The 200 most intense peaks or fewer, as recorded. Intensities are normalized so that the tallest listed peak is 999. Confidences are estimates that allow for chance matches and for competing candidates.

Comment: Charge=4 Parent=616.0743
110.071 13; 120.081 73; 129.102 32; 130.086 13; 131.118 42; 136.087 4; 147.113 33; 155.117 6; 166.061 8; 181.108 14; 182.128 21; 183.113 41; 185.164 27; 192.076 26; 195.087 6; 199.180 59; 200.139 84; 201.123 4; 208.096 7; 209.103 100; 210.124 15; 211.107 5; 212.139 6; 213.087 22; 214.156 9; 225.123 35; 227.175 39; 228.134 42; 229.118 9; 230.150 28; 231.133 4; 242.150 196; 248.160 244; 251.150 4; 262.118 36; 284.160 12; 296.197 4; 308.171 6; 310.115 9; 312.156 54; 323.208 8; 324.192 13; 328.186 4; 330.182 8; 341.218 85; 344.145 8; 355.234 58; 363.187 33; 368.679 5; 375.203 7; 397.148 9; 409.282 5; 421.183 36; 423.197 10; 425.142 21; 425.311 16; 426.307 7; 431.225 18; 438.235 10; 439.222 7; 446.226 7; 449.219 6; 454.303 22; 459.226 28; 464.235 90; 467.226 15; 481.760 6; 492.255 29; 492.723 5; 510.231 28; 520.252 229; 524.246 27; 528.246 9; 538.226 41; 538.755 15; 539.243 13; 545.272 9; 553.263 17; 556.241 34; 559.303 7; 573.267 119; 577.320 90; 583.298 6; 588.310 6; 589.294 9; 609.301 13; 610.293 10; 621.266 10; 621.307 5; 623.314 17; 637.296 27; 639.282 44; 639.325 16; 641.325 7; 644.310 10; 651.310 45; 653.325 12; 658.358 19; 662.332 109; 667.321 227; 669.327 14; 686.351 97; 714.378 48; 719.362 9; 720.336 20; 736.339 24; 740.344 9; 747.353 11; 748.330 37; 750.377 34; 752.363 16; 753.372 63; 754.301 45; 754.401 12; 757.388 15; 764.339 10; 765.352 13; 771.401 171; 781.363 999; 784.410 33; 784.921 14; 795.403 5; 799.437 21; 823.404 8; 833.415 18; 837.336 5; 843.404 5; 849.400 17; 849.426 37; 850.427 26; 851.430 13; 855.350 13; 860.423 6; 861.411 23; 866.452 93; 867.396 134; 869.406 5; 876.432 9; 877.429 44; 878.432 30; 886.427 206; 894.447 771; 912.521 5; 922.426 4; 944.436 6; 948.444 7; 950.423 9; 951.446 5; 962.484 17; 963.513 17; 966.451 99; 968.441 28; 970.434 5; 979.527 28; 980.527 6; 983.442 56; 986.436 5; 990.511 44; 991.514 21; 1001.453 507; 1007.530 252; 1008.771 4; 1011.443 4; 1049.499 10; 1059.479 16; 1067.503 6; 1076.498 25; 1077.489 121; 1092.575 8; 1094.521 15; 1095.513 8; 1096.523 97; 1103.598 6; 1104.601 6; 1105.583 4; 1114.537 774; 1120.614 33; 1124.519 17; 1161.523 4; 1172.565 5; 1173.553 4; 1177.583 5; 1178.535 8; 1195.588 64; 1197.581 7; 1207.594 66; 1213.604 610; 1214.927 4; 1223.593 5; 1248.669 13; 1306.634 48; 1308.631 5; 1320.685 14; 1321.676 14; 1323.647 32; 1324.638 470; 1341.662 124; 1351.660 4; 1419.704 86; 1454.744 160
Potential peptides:
1. AHPDVFNILLQVLDDGHLTDTK [99%]
Theoretical neutral mass: 2460.2649 Da
Error: +1.3 ppm
Share of listed intensity explained: 78%
Bond coverage: 19 of 21
Measured neutral mass: 2460.268 Da
Order not shown by the fragments: A1-H2, P3-D4
Annotation: 147.113: y1; 248.160: y2; 363.187: y3; 464.235: y4; 577.320: y5; 714.378: y6; 771.401: y7; 886.427: y8; 1001.453: y9; 1114.537: y10; 1213.604: y11; 1341.662: y12; 1454.744: y13; 209.103: b2; 421.183: b4; 520.252: b5; 667.321: b6; 781.363: b7; 894.447: b8; 1007.530: b9; 1120.614: b10; 1248.669: b11; 129.102: y1-H2O; 130.086: y1-NH3; 230.150: y2-H2O; 231.133: y2-NH3; 446.226: y4-H2O; 559.303: y5-H2O; 869.406: y8-NH3; 983.442: y9-H2O; 1096.523: y10-H2O; 1195.588: y11-H2O; 1323.647: y12-H2O; 1324.638: y12-NH3; 662.332: y12-H2O++; 719.362: y13-NH3++; 764.339: b7-NH3; 876.432: b8-H2O; 990.511: b9-NH3; 1103.598: b10-NH3; 181.108: a2; 492.255: a5; 639.325: a6; 753.372: a7; 866.452: a8; 195.087: internal GH; 199.180: internal IL-CO; 200.139: internal NI-CO; 201.123: internal LD-CO; 213.087: internal PD; 214.156: internal LQ-CO; 227.175: internal IL; 228.134: internal NI; 229.118: internal LD; 242.150: internal LQ; 251.150: internal HL; 262.118: internal FN; 308.171: internal GHL; 310.115: internal DGH; 312.156: internal PDV; 328.186: internal VLD; 341.218: internal NIL; 344.145: internal LDD; 355.234: internal LLQ; 375.203: internal FNI; 423.197: internal DGHL; 425.142: internal DDGH; 454.303: internal NILL; 459.226: internal PDVF; 467.226: internal HLTD; 573.267: internal PDVFN; 686.351: internal PDVFNI; 110.071: imm(H); 120.081: imm(F); 991.514: b9-NH3 iso1; 1104.601: b10-NH3 iso1

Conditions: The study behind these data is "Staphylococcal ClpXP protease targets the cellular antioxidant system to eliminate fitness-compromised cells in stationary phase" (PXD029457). Taxon: Staphylococcus aureus. The study asks how Staphylococcus aureus maintains population fitness in stationary phase after growth with excess glucose, proposing that acetate-induced protein damage triggers ClpXP-dependent cell death by degrading antioxidant capacity. Proteomes of a clpP mutant and wild type were compared in stationary phase, with three biological replicates per group. Proteolysis was carried out with trypsin. The instrument used was Orbitrap Fusion Lumos.